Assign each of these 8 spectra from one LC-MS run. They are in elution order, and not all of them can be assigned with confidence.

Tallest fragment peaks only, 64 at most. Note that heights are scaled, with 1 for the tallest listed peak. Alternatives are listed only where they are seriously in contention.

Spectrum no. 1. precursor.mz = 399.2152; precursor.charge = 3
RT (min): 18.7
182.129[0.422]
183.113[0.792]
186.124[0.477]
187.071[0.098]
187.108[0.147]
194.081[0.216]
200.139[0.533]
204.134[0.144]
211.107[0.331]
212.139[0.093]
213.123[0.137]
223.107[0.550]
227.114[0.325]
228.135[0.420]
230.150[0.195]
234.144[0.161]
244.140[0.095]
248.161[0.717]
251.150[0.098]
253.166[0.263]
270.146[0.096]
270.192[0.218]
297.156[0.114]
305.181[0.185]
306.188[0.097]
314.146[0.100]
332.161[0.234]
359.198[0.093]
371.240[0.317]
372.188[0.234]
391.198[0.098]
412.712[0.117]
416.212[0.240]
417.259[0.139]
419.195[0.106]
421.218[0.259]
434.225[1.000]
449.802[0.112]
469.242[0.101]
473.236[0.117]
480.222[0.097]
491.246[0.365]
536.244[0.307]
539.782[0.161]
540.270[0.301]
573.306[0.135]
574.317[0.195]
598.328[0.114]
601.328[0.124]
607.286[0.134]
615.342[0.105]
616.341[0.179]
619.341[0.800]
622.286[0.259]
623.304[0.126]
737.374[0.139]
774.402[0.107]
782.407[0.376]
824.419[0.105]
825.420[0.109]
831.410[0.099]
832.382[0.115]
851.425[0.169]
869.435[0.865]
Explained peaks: 204.134: y1 +K(cam); 305.181: y2 +T; 434.225: y3 +E; 491.246: y4 +G; 619.341: y5 +K; 782.407: y6 +Y; 869.435: y7 +S; 228.135: b2 +VQ; 186.124: y1-H2O; 187.108: y1-NH3; 416.212: y3-H2O; 473.236: y4-H2O; 601.328: y5-H2O; 851.425: y7-H2O; 539.782: y9-H2O^2; 540.270: y9-NH3^2; 211.107: b2-NH3; 200.139: a2; 187.071: internal GE
Call: VQVSYKGETK(cam) (confidence 75%)

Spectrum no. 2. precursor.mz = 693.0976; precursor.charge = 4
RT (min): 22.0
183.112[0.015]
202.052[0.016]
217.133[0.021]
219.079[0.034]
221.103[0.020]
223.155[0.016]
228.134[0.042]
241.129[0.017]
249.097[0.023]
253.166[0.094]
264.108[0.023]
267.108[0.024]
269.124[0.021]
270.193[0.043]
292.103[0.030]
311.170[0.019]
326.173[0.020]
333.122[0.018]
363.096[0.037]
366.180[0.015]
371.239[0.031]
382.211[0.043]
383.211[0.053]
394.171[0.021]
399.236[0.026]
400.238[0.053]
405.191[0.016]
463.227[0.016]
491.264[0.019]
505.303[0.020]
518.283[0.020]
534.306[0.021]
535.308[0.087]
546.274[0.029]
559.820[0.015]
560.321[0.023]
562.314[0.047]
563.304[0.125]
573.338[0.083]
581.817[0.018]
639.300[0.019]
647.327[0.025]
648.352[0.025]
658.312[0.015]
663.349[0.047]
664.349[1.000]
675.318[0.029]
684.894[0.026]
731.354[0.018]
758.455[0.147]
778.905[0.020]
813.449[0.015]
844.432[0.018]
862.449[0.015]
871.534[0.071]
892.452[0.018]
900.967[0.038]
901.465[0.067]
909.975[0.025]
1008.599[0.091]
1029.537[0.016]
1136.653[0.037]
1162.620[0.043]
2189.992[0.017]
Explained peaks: 573.338: y5; 758.455: y7 +GK; 871.534: y8 +I; 1008.599: y9 +H; 1136.653: y10 +Q; 909.975: y17^2; 228.134: b3 +GVA; 270.193: y2-H2O; 371.239: y3-H2O; 560.321: y10-NH3^2; 900.967: y17-H2O^2; 901.465: y17-NH3^2; 311.170: b4-CH4SO; 326.173: internal PVE; 333.122: internal AM(ox)N; 366.180: internal VEH
Call: GVAM(ox)NPVEHP(ox)FGGGNHQHIGKPSTIR (confidence 20%); GVAM(ox)NPVEHPFGGGNH(ox)QHIGKPSTIR (confidence 15%)
The doubt is over which residue is modified.

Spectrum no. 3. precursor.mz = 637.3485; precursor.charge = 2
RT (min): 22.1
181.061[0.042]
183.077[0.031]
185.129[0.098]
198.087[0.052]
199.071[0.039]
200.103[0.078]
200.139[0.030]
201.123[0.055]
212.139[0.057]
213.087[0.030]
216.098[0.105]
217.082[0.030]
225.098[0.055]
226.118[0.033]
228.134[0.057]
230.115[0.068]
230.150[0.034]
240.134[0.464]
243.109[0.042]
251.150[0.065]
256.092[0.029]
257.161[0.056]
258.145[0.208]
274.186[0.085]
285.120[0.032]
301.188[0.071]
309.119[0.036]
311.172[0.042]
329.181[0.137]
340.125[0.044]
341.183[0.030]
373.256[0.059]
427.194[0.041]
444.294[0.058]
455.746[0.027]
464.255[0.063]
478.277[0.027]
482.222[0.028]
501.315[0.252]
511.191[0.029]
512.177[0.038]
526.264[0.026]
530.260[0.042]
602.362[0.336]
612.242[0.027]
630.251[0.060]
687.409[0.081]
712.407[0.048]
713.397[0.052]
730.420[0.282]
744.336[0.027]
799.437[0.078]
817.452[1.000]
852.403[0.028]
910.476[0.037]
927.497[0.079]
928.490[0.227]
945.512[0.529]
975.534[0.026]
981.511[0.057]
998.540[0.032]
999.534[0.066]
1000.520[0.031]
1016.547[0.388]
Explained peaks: 274.186: y2 +VR; 373.256: y3 +V; 444.294: y4 +A; 501.315: y5 +G; 602.362: y6 +T; 730.420: y7 +Q; 817.452: y8 +S; 945.512: y9 +Q; 1016.547: y10 +A; 258.145: b3 +GSL; 329.181: b4 +A; 257.161: y2-NH3; 712.407: y7-H2O; 713.397: y7-NH3; 799.437: y8-H2O; 927.497: y9-H2O; 928.490: y9-NH3; 464.255: y9-H2O^2; 998.540: y10-H2O; 240.134: b3-H2O; 311.172: b4-H2O; 526.264: b6-H2O; 230.150: a3; 301.188: a4; 185.129: internal LA; 198.087: internal QS-H2O; 200.103: internal AQ; 201.123: internal SL; 216.098: internal QS; 228.134: internal GAV; 230.115: internal QT
Call: GSLAQSQTGAVVR (confidence 99%)
PTMs: none | Precursor error: +3.0 ppm

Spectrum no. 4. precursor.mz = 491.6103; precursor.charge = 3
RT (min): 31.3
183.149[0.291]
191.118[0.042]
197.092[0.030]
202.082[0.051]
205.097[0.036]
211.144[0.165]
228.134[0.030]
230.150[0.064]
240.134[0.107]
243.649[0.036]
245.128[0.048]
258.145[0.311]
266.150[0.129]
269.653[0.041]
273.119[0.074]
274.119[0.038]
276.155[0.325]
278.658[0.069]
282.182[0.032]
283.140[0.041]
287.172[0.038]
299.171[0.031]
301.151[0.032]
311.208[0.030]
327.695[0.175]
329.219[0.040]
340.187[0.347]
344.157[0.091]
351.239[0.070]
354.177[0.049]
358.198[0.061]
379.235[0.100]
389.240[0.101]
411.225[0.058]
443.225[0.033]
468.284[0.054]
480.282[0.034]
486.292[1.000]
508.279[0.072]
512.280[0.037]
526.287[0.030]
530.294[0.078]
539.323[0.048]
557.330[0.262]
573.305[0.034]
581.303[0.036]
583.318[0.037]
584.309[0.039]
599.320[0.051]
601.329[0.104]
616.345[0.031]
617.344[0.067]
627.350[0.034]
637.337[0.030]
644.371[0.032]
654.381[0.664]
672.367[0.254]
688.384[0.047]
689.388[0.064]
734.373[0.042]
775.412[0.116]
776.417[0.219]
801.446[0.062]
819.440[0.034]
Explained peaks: 287.172: y7^2; 644.371: y8 +A; 508.279: y13^2; 228.134: b5^2; 512.280: b6 +G; 278.658: y7-NH3^2; 627.350: y8-NH3
Call: APGTKGTAAAAAAAAAAK with an M+3 precursor (confidence 25%)

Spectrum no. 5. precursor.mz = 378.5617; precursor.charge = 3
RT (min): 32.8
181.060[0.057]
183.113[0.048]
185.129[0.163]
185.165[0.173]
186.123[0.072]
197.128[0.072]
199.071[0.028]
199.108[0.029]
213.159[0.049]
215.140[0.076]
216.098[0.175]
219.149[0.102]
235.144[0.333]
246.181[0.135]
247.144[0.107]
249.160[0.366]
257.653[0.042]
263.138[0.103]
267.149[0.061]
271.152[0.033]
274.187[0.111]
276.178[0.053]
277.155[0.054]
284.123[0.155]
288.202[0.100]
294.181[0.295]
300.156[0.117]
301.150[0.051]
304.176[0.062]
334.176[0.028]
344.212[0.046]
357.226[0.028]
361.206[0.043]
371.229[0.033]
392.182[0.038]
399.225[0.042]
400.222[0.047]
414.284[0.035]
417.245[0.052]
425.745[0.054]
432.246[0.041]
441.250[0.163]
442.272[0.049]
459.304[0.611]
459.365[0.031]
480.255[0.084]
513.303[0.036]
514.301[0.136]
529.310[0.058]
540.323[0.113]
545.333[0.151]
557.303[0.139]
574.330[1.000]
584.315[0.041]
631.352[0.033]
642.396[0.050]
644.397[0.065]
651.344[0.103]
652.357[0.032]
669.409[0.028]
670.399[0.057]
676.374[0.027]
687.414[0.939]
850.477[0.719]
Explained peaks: 274.187: y2 +VR; 459.304: y3 +K(cam); 574.330: y4 +D; 687.414: y5 +I; 344.212: y5^2; 850.477: y6 +Y; 425.745: y6^2; 185.129: b2 +LA; 442.272: y3-NH3; 557.303: y4-NH3; 669.409: y5-H2O; 235.144: internal VY-CO; 249.160: internal YI-CO; 263.138: internal VY; 277.155: internal YI; 301.150: internal DK(cam); 334.176: internal AVY; 392.182: internal YID; 400.222: internal DK(cam)V; 513.303: internal IDK(cam)V
Call: LAVYIDK(cam)VR (confidence 75%)

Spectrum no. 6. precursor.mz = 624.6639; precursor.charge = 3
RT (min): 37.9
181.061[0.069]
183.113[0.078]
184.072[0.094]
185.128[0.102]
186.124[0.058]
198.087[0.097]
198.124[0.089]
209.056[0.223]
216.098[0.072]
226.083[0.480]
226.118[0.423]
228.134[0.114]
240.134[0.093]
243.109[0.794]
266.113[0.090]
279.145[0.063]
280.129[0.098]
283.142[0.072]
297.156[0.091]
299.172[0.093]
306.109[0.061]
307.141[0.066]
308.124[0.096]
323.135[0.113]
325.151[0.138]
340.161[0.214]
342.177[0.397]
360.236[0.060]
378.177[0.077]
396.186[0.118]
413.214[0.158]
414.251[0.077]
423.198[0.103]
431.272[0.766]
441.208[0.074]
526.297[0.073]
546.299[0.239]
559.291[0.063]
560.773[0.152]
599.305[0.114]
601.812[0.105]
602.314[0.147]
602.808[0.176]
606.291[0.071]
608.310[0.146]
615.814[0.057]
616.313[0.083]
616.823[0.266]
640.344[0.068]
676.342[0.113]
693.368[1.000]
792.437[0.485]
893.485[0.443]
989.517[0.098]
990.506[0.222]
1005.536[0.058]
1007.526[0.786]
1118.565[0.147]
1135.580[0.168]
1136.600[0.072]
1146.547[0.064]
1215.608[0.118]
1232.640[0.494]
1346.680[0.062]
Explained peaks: 360.236: y2 +K(cam)R; 431.272: y3 +A; 546.299: y4 +D; 693.368: y5 +F; 792.437: y6 +V; 893.485: y7 +T; 1007.526: y8 +N; 1135.580: y9 +Q; 1232.640: y10 +P; 616.823: y10^2; 1346.680: y11 +N; 243.109: b2 +NQ; 342.177: b3 +V; 413.214: b4 +A; 526.297: b5 +L; 640.344: b6 +N; 676.342: y5-NH3; 989.517: y8-H2O; 990.506: y8-NH3; 1118.565: y9-NH3; 559.291: y9-H2O^2; 1215.608: y10-NH3; 608.310: y10-NH3^2; 226.083: b2-NH3; 325.151: b3-NH3; 396.186: b4-NH3; 185.128: internal AL; 198.087: internal NT-H2O; 198.124: internal PQ-CO; 216.098: internal NT; 226.118: internal PQ; 228.134: internal QV; 299.172: internal QVA; 340.161: internal NPQ; 441.208: internal PQNT
Call: NQVALNPQNTVFDAK(cam)R (confidence 75%)

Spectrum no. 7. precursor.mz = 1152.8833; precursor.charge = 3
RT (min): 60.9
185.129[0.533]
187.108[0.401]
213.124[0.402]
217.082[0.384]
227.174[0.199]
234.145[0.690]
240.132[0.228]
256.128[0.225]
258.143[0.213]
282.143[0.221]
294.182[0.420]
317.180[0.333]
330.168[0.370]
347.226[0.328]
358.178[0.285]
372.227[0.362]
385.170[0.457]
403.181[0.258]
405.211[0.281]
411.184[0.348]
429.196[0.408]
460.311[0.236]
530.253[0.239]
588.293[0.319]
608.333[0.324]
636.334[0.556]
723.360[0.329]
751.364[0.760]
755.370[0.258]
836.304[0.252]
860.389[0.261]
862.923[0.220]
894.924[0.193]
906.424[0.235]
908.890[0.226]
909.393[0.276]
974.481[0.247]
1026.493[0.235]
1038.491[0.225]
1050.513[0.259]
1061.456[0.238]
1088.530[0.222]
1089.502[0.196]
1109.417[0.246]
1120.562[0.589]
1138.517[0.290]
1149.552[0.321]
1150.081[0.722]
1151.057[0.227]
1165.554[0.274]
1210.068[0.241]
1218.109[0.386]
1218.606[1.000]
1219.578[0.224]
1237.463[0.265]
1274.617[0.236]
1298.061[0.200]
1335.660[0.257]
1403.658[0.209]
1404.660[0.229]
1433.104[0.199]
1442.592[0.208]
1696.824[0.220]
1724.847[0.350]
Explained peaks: 234.145: y2 +SK; 347.226: y3 +I; 460.311: y4 +L; 258.143: b2 +KE; 836.304: b7; 1109.417: b9 +C(cam)L; 1237.463: b10 +Q; 240.132: b2-H2O; 1433.104: b28-H2O^2; 317.180: a3
Call: KESESC(cam)DC(cam)LQGFQLTHSLGGGTGSGMGTLLISK with an M+1 precursor (confidence 65%); KESESC(cam)DC(cam)LQGFQ(deam)LTHSLGGGTGSGMGTLLISK (confidence 20%)
A deamidated peptide is hard to tell from a heavier isotope of the unmodified one.

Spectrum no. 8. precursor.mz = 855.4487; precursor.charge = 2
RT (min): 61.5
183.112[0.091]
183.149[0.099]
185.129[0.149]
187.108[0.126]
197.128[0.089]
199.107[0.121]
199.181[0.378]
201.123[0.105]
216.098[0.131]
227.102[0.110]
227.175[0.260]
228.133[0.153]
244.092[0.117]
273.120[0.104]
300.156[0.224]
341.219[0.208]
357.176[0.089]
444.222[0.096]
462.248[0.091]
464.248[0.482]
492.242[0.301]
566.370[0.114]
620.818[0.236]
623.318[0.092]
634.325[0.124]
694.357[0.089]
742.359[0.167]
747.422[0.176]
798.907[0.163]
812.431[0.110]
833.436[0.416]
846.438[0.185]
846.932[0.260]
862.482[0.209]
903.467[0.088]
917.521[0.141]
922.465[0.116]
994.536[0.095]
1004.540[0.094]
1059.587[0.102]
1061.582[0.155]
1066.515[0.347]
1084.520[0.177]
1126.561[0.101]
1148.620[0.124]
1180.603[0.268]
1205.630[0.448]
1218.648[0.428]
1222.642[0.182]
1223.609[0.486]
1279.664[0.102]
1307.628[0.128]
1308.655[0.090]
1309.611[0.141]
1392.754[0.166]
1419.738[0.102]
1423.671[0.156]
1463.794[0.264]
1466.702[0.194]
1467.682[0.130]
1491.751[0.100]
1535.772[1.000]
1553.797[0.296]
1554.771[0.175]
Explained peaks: 623.318: y5; 694.357: y6 +A; 1218.648: y12; 742.359: y14^2 +NE(na); 798.907: y15^2 +I; 227.175: b2 +II; 341.219: b3 +N; 492.242: b4 +E(na); 903.467: b9; 1535.772: b15; 273.120: y2-NH3; 1466.702: y14-NH3; 199.181: a2; 464.248: a4; 846.438: precursor-H2O^2; 846.932: precursor-NH3^2
Call: IINEPTAAAIAYGLDR plus a sodium ion in place of a proton (+21.982 Da), site not determined (confidence 90%)

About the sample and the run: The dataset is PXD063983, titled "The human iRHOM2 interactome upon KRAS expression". Sampled organism(s): Homo sapiens. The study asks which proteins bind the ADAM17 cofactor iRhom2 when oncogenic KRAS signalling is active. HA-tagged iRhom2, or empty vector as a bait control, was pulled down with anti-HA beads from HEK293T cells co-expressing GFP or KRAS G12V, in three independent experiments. Recorded for this sample: material: cells (anti-HA immunoprecipitate); genotype: HA-iRhom2 wild type; treatment: KRAS G12V expression; medium: DMEM high glucose with 10% FBS; extract: anti-HA pull-down, on-bead tryptic digest. The sample was digested using trypsin. How were the spectra acquired? On Q Exactive, using HCD.